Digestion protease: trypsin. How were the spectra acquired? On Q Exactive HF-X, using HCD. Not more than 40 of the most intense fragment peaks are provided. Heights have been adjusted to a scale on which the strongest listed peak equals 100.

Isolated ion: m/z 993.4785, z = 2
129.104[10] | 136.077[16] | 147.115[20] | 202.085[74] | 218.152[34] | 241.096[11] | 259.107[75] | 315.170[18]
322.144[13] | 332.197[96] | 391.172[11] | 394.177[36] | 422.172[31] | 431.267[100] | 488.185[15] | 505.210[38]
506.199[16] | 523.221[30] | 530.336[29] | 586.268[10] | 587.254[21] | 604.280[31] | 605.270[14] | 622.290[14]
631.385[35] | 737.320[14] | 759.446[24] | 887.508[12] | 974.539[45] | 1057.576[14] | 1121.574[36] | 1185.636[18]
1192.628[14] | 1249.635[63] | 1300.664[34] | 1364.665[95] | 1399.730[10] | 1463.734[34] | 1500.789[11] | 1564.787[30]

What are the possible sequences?
NSGYTVDGAM(+15.99)SQQTVVNAK (99%)

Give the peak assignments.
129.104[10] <y1-18> | 136.077[16] <imm. Y> | 147.115[20] <y1> | 202.085[74] <b2> | 218.152[34] <y2> | 241.096[11] <b3-18> | 259.107[75] <b3> | 315.170[18] <y3-17>
322.144[13] <internal GYT> | 332.197[96] <y3> | 391.172[11] <unassigned> | 394.177[36] <a4> | 422.172[31] <b4> | 431.267[100] <y4> | 488.185[15] <unassigned> | 505.210[38] <b5-18>
506.199[16] <b5-17> | 523.221[30] <b5> | 530.336[29] <y5> | 586.268[10] <unassigned> | 587.254[21] <unassigned> | 604.280[31] <b6-18> | 605.270[14] <b6-17> | 622.290[14] <b6>
631.385[35] <y6> | 737.320[14] <b7> | 759.446[24] <y7> | 887.508[12] <y8> | 974.539[45] <y9> | 1057.576[14] <y10-64> | 1121.574[36] <y10> | 1185.636[18] <y12-64>
1192.628[14] <unassigned> | 1249.635[63] <y12> | 1300.664[34] <y13-64> | 1364.665[95] <y13> | 1399.730[10] <y14-64> | 1463.734[34] <y14> | 1500.789[11] <y15-64> | 1564.787[30] <y15>

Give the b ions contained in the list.
b2, b3, b4, b5, b6 and b7.

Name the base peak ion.
The ion y4 gives the peak at m/z 431.267; it corresponds to the last 4 residues (VNAK), charge 1+.

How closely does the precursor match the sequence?
That is an error of +13.3 ppm, since the calculated m/z is 993.4653.